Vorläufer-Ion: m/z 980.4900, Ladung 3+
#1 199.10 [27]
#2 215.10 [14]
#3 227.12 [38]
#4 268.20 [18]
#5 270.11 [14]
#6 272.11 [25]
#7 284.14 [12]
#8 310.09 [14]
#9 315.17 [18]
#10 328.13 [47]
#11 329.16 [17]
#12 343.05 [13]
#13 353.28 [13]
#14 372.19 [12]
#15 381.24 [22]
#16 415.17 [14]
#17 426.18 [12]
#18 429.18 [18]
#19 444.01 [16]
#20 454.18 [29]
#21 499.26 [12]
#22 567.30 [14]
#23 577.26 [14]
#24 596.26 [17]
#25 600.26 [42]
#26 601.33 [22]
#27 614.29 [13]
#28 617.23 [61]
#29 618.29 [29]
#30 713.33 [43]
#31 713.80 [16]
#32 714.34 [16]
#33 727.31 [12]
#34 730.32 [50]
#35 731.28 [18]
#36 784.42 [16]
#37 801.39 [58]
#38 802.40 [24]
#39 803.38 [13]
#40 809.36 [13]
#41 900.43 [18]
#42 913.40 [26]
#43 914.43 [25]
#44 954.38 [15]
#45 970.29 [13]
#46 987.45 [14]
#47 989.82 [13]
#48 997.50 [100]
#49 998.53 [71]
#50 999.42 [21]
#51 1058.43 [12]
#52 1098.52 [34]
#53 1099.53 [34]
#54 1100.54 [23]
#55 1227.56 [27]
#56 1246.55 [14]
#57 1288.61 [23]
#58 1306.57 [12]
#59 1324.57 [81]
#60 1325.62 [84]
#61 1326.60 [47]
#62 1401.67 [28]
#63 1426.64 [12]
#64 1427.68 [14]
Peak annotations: {"y3": 454.18, "y4": 617.23, "y5": 730.32, "y6": 801.39, "y7": 900.43, "y8": 997.50, "y8++": 499.26, "y9": 1098.52, "y10": 1227.56, "y11": 1324.57, "b3": 372.19, "b5": 600.26, "b6": 713.33, "b7": 784.42, "b8": 913.40, "b13": 1401.67, "y11-H2O": 1306.57, "a2": 215.10, "y10++ or b11-H2O++": 614.29, "b5 iso1": 601.33, "y4 iso1": 618.29, "y5 iso1": 731.28, "y6 iso1": 802.40, "y8 iso1": 998.53, "y11 iso1": 1325.62}
Potential peptides: {"NKEEVLAEC(+57.02)ATVGITPETPVALYC(+57.02)FK": "very high, 99%"}
Elemental formula: C130H207N31O42S2
Calculated mass: 2938.4456 Da
Mass error: +0.9 ppm
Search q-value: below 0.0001
Source protein: thiosulfate sulfurtransferase (Tery_4532, Q10W62)
Residues: 230-255
Neutral mass: 2938.448 Da
Order taken from the database: N1-E3, E4-V5, C9-G13, I14-T15, C24-K26

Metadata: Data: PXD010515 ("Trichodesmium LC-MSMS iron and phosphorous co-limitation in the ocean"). The sample was taken from Trichodesmium erythraeum IMS101. The sample: strain: IMS101. Cleaved with trypsin. Mass spectrometer: Orbitrap Fusion. Expect fragment mass errors of up to 0.5 m/z.